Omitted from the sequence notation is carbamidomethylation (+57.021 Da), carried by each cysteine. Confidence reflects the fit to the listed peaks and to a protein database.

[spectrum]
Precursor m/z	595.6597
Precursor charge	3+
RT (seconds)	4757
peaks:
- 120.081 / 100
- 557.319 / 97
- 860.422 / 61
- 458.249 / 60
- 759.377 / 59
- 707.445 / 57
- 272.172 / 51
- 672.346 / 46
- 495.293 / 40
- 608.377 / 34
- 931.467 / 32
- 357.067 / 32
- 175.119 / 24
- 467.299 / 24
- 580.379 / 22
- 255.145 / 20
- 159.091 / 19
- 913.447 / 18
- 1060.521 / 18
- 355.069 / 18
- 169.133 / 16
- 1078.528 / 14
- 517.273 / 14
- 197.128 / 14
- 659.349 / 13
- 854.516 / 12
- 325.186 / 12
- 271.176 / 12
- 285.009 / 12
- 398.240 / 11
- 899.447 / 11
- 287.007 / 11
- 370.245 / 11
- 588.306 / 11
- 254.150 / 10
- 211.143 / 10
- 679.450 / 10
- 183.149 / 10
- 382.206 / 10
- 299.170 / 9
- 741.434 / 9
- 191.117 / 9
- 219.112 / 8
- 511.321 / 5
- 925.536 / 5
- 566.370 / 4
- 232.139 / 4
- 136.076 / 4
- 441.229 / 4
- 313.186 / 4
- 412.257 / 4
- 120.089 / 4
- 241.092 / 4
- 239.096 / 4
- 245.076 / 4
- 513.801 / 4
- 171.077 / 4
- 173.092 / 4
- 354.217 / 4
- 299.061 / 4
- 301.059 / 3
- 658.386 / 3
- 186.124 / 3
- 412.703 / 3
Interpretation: LPVGAGLVFATSDVWPR
Posterior probability: 0.99
Mods: none; Formula: C84H129N21O22; Explained intensity: 80%; Bonds covered: 12 of 16; Neutral mass: 1783.957 Da; Order not fixed by the main ion series: L1-P2, V3-G6
Peak labels: 175.119 is y1 +R | 272.172 is y2 +P | 458.249 is y3 +W | 557.319 is y4 +V | 672.346 is y5 +D | 759.377 is y6 +S | 860.422 is y7 +T | 931.467 is y8 +A | 1078.528 is y9 +F | 211.143 is b2 +LP | 495.293 is b6 | 608.377 is b7 +L | 707.445 is b8 +V | 854.516 is b9 +F | 255.145 is y2-NH3 | 441.229 is y3-NH3 | 913.447 is y8-H2O | 1060.521 is y9-H2O | 183.149 is a2 | 467.299 is a6 | 580.379 is a7 | 679.450 is a8 | 169.133 is int. PV-CO | 173.092 is int. AT | 191.117 is int. FA-CO | 197.128 is int. PV | 219.112 is int. FA | 254.150 is int. PVG | 299.170 is int. GAGL | 325.186 is int. PVGA | 382.206 is int. PVGAG | 120.081 is F immonium | 159.091 is W immonium

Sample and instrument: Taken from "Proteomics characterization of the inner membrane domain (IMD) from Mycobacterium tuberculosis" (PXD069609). Sample species: Mycobacterium tuberculosis TBR27. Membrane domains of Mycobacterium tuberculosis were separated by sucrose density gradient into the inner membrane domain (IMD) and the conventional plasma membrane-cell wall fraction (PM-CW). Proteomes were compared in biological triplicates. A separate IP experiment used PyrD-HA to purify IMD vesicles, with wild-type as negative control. Sample details: material: inner membrane domain fraction; medium: Middlebrook 7H9 with OADC. The digest was prepared with trypsin. Recorded on Q Exactive.